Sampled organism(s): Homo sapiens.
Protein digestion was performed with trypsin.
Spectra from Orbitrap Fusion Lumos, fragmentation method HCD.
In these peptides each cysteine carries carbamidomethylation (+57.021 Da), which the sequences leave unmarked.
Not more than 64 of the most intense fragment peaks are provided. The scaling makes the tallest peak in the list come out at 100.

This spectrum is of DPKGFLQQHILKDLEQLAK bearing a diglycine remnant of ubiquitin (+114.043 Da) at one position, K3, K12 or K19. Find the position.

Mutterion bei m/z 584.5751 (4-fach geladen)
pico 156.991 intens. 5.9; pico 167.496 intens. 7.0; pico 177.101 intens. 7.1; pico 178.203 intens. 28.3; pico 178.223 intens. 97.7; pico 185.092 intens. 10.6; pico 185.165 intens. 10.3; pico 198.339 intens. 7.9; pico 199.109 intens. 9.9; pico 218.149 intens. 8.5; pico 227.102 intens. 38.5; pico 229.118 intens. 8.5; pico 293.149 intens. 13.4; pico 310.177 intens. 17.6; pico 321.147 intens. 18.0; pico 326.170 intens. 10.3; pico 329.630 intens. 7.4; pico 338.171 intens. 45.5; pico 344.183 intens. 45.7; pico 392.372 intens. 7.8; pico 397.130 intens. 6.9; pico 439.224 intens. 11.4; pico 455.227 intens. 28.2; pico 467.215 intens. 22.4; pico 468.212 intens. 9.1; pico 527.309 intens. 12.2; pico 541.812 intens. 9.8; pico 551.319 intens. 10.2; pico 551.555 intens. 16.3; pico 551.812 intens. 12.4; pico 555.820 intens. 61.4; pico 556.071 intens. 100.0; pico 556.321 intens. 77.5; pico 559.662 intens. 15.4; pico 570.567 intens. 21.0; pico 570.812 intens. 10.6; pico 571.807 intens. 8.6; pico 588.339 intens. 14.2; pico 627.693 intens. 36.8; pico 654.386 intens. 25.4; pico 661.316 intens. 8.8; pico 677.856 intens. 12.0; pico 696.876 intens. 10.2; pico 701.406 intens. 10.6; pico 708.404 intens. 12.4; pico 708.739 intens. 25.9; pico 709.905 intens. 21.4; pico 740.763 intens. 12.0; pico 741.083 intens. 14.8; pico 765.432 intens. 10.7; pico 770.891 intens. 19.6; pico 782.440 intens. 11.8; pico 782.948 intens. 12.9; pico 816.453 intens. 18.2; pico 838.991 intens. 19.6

K3 bears the modification, and the peptide is DPK[+114.0429]GFLQQHILKDLEQLAK. K3, not K12, is consistent with b3 at 455.227, y16+++ at 627.693 and y11++ at 654.386. Supporting ion data: b3 at 455.227, y16+++ at 627.693 and y11++ at 654.386. Fit: K3, not K19.

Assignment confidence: 0.99
Identified fragments: 185.092 a2; 218.149 y2; 455.227 b3; 555.820 y18++++; 556.071 y18++++ isotope; 556.321 y18++++ 2nd isotope; 559.662 y14+++; 588.339 y5; 627.693 y16+++; 654.386 y11++; 701.406 y6; 708.404 y17+++; 708.739 y17+++ isotope; 709.905 y12-NH3++; 740.763 y18+++; 782.440 y13++; 782.948 y13++ isotope; 816.453 y7; 838.991 y14++